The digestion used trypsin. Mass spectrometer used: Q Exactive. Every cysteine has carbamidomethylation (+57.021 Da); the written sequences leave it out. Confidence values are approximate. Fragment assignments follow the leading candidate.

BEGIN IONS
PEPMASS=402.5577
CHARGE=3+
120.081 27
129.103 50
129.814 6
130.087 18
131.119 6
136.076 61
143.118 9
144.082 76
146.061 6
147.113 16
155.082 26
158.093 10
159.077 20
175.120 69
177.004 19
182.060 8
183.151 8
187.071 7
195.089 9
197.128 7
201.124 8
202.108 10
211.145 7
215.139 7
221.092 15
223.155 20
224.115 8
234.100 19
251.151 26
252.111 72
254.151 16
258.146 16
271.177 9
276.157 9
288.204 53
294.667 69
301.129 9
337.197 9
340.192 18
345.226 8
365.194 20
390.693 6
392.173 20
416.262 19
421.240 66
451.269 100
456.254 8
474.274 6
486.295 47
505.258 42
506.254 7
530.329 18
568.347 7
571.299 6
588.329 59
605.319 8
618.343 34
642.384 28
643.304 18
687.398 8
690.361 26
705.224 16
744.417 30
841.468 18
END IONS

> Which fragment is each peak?
175.120 → y1
288.204 → y2
451.269 → y3
588.329 → y4
294.667 → y4(2+)
687.398 → y5
744.417 → y6
841.468 → y7
421.240 → y7(2+)
252.111 → b3
365.194 → b4
618.343 → b7
158.093 → y1-NH3
271.177 → y2-NH3
571.299 → y4-NH3
234.100 → b3-H2O
224.115 → a3
155.082 → internal PG
183.151 → internal LP-CO
195.089 → internal GH
211.145 → internal LP
223.155 → internal HL-CO
251.151 → internal HL
254.151 → internal PGV
301.129 → internal HY
136.076 → imm Y

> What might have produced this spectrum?
GGHLPGVHYIR (0.99)

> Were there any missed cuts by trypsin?
No missed cleavages.

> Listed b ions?
b3, b4 and b7.

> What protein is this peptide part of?
Monodehydroascorbate reductase, chloroplastic/mitochondrial (MDAR5, P92947), residues 191 to 201; it is shared, with other genes numbering 3.